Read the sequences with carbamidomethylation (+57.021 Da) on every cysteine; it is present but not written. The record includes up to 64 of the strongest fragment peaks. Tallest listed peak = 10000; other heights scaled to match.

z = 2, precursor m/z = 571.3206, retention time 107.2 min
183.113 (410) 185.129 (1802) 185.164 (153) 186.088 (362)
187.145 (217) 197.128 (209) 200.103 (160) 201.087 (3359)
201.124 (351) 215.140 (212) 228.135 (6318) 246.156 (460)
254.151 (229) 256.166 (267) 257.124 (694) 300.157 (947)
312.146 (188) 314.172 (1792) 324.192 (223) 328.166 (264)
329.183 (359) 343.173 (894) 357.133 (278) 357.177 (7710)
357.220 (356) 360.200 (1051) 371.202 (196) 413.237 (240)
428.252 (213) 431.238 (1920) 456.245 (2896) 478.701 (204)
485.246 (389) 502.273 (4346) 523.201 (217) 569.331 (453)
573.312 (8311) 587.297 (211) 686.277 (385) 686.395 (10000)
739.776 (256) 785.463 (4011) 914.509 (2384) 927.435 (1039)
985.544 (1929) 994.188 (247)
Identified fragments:
185.129: LA internal
186.088: AN internal
201.087: AE internal
228.135: b2
246.156: y2
256.166: LAA internal
257.124: AAN internal
300.157: AEV internal
329.183: a3
343.173: y3-NH3
357.177: b3
360.200: y3
413.237: AEVL internal
428.252: a4
431.238: y4
456.245: b4
485.246: y5-NH3
502.273: y5
569.331: b5
573.312: y6
686.395: y7
785.463: y8
914.509: y9
985.544: y10
ID: [Carbamyl]-LAEVLAAANAR (90%)
Formula: C48H84N16O16
Matched intensity: 89%
Cleavages seen: 9 of 10
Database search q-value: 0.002
Observed mass: 1140.627 Da

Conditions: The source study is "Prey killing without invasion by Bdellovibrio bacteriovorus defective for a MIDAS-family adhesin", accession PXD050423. Sample details: organism: Escherichia coli prey with Bdellovibrio bacteriovorus predator; strain: B. bacteriovorus HD100 Δbd0875 on E. coli S17-1; material: empty bdelloplasts enriched by Percoll gradient; genotype: predator deletion of bd0875 (MIDAS adhesin). Protein digestion was performed with trypsin. Instrument = Q Exactive; fragmentation = HCD.